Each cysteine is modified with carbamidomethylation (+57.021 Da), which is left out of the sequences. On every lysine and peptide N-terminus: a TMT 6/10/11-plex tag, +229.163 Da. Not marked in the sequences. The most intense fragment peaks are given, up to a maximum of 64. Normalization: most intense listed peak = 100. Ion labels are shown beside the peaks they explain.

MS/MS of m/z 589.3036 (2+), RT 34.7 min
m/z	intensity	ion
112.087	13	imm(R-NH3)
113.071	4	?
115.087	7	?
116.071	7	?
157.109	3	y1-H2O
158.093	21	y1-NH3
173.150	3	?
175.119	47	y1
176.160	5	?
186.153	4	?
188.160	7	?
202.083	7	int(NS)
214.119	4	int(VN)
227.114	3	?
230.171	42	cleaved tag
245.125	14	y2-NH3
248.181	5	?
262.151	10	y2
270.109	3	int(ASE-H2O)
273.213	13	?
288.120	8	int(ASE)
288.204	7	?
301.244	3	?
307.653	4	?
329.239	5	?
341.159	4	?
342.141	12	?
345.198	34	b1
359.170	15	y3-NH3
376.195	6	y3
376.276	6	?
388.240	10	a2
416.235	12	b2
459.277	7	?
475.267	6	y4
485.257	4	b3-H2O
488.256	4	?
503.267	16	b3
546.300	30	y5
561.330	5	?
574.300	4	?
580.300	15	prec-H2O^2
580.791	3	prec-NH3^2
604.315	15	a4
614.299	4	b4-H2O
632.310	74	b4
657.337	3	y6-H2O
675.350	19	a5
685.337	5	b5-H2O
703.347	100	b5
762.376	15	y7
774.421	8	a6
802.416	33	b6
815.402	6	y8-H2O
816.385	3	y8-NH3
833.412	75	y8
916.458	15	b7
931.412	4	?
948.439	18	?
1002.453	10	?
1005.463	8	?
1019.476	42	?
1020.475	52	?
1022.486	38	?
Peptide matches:
#1 DASEAVNSR [99%]
Chemical formula: C44[13C]4H81N14[15N]O19; Intensity explained: 71%; Bond coverage: 8 of 8; From protein: Protein ERP1 (ERP1, Q05359); Protein positions: 178-186; Organism: Saccharomyces cerevisiae; Stretches of unproven order: none

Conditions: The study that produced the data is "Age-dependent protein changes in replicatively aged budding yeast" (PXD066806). This one is from Saccharomyces cerevisiae. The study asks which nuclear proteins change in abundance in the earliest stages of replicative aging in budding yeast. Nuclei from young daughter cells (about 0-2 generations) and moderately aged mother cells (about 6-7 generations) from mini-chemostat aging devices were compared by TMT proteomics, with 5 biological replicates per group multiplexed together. Experimental condition: strain: BY4743 (diploid); material: isolated nuclei. The enzyme used for digestion was trypsin. Data acquired on Q Exactive.